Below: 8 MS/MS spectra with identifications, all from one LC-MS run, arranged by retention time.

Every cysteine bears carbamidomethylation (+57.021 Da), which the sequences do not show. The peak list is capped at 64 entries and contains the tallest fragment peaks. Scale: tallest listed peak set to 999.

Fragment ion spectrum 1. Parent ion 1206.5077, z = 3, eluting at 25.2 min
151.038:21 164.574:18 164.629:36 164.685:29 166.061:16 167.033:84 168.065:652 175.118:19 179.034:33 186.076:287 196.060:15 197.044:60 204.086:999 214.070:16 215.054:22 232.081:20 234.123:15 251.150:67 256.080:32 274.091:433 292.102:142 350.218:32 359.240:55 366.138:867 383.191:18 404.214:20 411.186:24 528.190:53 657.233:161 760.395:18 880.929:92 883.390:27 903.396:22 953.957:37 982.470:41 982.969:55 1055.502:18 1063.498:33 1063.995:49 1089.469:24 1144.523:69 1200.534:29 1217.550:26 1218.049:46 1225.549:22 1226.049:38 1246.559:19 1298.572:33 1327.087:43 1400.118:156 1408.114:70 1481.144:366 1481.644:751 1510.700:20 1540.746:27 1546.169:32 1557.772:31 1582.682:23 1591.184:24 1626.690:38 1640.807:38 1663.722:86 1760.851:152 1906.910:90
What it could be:
* LHVGNYN[+2059.7349]GTAGDALR 0.90
Matched intensity: 65% | Cleavages seen: 5 of 14 | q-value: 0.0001
Peak assignments:
mz,ion
204.09,HexNAc oxonium
366.14,HexHexNAc oxonium
168.07,HexNAc-2H2O oxonium
274.09,NeuAc-H2O oxonium
186.08,HexNAc-H2O oxonium
657.23,HexHexNAcNeuAc oxonium
1760.85,Y1
292.10,NeuAc oxonium
880.93,Y1 2+
1906.91,Y1+Fuc
1144.52,Y4 2+
251.15,b2
359.24,y3
982.97,Y2 2+ 13C
528.19,Hex2HexNAc oxonium
1064.00,Y3 2+ 13C
982.47,Y2 2+
1226.05,Y5 2+ 13C
953.96,Y1+Fuc 2+
1063.50,Y3 2+
350.22,b3
1557.77,Y0
1225.55,Y5 2+
175.12,y1
1055.50,Y2+Fuc 2+
760.40,y8

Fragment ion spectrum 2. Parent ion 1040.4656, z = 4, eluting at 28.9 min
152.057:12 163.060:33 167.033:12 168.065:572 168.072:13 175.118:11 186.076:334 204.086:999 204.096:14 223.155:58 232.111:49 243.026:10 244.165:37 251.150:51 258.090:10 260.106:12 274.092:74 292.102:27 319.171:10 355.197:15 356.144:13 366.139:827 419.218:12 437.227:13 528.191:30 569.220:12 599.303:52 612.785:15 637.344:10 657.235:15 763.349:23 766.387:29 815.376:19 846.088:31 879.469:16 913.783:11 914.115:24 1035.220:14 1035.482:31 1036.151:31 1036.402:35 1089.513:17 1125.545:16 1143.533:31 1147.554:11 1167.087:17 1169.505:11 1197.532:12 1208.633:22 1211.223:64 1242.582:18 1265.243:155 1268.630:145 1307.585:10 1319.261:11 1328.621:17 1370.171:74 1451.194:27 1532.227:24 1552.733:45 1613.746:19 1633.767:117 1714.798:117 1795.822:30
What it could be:
* HIWSLEISNKPNVSEPEEPK plus an N-glycan near 1826 Da; its composition is open 0.90
Peak assignments:
mz,ion
204.09,HexNAc oxonium
366.14,HexHexNAc oxonium
168.07,HexNAc-2H2O oxonium
186.08,HexNAc-H2O oxonium
1268.63,Y1 2+
1370.17,Y2 2+
223.16,a2
599.30,y5
251.15,b2
244.17,y2
846.09,Y1 3+
528.19,Hex2HexNAc oxonium
766.39,b6
1451.19,Y3 2+
914.12,Y2 3+ 13C
1532.23,Y4 2+
1208.63,b10
815.38,y7
1167.09,Y0 2+
879.47,b7
1125.55,y10
355.20,y3-H2O
356.14,internal-EPE
437.23,b3
419.22,b3-H2O
913.78,Y2 3+
637.34,b5

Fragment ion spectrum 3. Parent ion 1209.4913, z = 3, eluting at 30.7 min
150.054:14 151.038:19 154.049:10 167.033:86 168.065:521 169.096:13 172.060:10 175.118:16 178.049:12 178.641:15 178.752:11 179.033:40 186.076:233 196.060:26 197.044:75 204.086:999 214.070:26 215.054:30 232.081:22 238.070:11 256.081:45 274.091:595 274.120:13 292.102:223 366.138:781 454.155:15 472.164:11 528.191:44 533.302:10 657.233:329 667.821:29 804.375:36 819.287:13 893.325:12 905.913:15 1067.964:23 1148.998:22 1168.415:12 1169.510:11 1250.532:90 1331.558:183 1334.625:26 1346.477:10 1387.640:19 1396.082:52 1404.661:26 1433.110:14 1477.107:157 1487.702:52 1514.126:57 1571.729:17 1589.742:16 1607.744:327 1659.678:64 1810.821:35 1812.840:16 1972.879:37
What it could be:
* SWPAVGNCSSALR with an N-glycan of about 2222 Da, composition not settled 0.90
Peak assignments:
mz,ion
204.09,HexNAc oxonium
366.14,HexHexNAc oxonium
274.09,NeuAc-H2O oxonium
168.07,HexNAc-2H2O oxonium
657.23,HexHexNAcNeuAc oxonium
1607.74,Y1
186.08,HexNAc-H2O oxonium
292.10,NeuAc oxonium
528.19,Hex2HexNAc oxonium
1972.88,Y3
804.38,Y1 2+
1810.82,Y2
1404.66,Y0
1067.96,Y4 2+
1149.00,Y5 2+
175.12,y1
905.91,Y2 2+
169.10,internal-PA
274.12,b2
533.30,y5

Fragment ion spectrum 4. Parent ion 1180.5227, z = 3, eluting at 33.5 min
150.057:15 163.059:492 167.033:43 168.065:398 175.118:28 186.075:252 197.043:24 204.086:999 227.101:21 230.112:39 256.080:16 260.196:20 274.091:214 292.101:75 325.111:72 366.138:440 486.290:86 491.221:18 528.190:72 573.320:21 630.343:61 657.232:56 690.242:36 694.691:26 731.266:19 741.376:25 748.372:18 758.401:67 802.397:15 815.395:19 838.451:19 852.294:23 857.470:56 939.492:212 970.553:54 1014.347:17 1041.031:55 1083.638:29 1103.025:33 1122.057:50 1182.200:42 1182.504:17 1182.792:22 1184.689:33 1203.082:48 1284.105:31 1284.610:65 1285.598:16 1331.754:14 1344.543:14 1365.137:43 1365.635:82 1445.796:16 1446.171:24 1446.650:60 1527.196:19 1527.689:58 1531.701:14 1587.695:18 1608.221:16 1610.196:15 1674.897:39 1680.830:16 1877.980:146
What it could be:
* TQNFTLLVQGSPELK with an N-glycan of about 1865 Da, composition not settled 0.90
Peak assignments:
mz,ion
204.09,HexNAc oxonium
366.14,HexHexNAc oxonium
168.07,HexNAc-2H2O oxonium
186.08,HexNAc-H2O oxonium
939.49,Y1 2+
1877.98,Y1
486.29,y4
528.19,Hex2HexNAc oxonium
758.40,y7
1284.61,Y5 2+ 13C
630.34,y6
857.47,y8
1041.03,Y2 2+
970.55,y9
1122.06,Y3 2+
1203.08,Y4 2+
230.11,b2
1674.90,Y0
1184.69,y11
1284.11,Y5 2+
1083.64,y10
741.38,y7-NH3
573.32,y5
227.10,internal-PE
260.20,y2
491.22,b4
748.37,Y3 3+
1445.80,y13
802.40,Y4 3+
1331.75,y12

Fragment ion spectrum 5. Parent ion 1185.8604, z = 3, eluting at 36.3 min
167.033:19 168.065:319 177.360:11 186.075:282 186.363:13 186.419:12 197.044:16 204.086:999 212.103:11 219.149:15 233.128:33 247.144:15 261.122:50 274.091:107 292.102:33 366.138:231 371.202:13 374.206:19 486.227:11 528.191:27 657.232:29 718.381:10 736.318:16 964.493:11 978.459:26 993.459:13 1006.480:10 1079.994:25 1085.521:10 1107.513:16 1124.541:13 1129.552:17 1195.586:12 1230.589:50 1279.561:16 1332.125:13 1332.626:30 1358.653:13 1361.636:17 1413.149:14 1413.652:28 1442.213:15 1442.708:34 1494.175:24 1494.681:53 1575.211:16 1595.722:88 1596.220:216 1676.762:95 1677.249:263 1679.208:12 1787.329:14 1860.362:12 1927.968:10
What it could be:
* VFPYISVMVNNGSLSYDHSK plus an N-glycan near 1298 Da; its composition is open 0.90
Peak assignments:
mz,ion
204.09,HexNAc oxonium
168.07,HexNAc-2H2O oxonium
186.08,HexNAc-H2O oxonium
366.14,HexHexNAc oxonium
1494.68,Y4 2+ 13C
261.12,internal-PY
1230.59,Y1 2+
233.13,internal-PY-CO
1332.63,Y2 2+ 13C
1413.65,Y3 2+ 13C
528.19,Hex2HexNAc oxonium
1494.18,Y4 2+
374.21,internal-PYI
736.32,y6
1575.21,Y5 2+
1107.51,y10
219.15,a2
247.14,b2
1413.15,Y3 2+
993.46,y9
371.20,y3
1332.13,Y2 2+
486.23,y4

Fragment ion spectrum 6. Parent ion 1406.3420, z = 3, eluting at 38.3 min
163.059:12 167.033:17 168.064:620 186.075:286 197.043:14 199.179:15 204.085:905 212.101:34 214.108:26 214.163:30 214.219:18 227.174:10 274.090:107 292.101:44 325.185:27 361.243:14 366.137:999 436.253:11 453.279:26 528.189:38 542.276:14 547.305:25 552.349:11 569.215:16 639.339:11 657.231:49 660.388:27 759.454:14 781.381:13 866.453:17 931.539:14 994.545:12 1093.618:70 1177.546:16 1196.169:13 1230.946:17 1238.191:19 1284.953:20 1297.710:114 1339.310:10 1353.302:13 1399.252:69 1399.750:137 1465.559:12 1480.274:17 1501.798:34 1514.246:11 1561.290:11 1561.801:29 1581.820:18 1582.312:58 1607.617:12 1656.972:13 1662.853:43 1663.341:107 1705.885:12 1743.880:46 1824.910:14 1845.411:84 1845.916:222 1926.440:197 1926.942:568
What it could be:
* IIEGEPNLKVPGNVTAVLGETLK with an N-glycan of about 1826 Da, composition not settled 0.90
Peak assignments:
mz,ion
366.14,HexHexNAc oxonium
204.09,HexNAc oxonium
168.06,HexNAc-2H2O oxonium
186.08,HexNAc-H2O oxonium
1399.75,Y2 2+ 13C
1297.71,Y1 2+
1093.62,b10
1399.25,Y2 2+
528.19,Hex2HexNAc oxonium
212.10,internal-PN
1561.80,Y4 2+ 13C
325.19,internal-PNL
660.39,y6
453.28,internal-PNLK
547.31,y5
866.45,b8
1480.27,Y3 2+
199.18,a2
931.54,y9
542.28,b5
759.45,y7
361.24,y3
1196.17,Y0 2+
994.55,b9
639.34,b6
1561.29,Y4 2+
552.35,internal-PNLKV
227.17,b2

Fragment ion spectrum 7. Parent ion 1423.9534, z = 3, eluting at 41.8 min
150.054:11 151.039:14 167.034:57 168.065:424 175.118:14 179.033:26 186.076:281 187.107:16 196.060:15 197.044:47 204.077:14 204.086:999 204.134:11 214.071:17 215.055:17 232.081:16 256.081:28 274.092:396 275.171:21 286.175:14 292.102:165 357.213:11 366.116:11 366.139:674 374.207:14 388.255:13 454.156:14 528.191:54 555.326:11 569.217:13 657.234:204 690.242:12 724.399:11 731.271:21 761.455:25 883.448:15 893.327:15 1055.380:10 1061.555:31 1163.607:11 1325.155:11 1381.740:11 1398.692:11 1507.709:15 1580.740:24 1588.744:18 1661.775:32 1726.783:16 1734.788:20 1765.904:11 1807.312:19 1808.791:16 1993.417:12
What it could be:
* SVVAPATDGGLNLTSTFLR carrying about 2351 Da of N-glycan of unsettled composition 0.90
Peak assignments:
mz,ion
204.09,HexNAc oxonium
366.14,HexHexNAc oxonium
168.07,HexNAc-2H2O oxonium
186.08,HexNAc-H2O oxonium
528.19,Hex2HexNAc oxonium
1061.56,Y1 2+
187.11,b2
286.18,b3
175.12,y1
1325.16,Y4 2+
357.21,b4
724.40,y6

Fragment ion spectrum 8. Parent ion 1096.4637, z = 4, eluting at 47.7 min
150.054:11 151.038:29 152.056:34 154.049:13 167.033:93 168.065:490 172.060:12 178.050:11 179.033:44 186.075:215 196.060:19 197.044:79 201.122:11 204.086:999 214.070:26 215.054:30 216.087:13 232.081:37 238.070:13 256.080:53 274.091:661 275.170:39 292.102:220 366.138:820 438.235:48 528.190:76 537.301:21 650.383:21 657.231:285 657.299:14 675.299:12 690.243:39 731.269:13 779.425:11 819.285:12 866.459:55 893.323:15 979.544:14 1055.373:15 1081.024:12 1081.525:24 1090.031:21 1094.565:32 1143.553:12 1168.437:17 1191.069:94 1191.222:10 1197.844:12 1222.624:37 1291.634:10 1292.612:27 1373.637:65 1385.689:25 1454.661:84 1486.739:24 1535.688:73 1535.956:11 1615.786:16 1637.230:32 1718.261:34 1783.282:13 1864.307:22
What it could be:
* SLTFN[+2204.7724]ETYQDISELVYGAK 0.90
Matched intensity: 84% | Cleavages seen: 13 of 18 | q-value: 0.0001
Peak assignments:
mz,ion
204.09,HexNAc oxonium
366.14,HexHexNAc oxonium
274.09,NeuAc-H2O oxonium
168.07,HexNAc-2H2O oxonium
657.23,HexHexNAcNeuAc oxonium
292.10,NeuAc oxonium
186.08,HexNAc-H2O oxonium
1191.07,Y1 2+
1454.66,Y4 2+
528.19,Hex2HexNAc oxonium
1535.69,Y5 2+
1373.64,Y3 2+
866.46,y8
438.24,y4
275.17,y3
1222.62,y11
1094.57,y10
1292.61,Y2 2+
1385.69,y12
1486.74,y13
537.30,y5
650.38,y6
1615.79,y14
979.54,y9
675.30,b6-NH3
201.12,b2
779.43,y7

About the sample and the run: Peptides were generated by digestion with trypsin. Fragmented using HCD.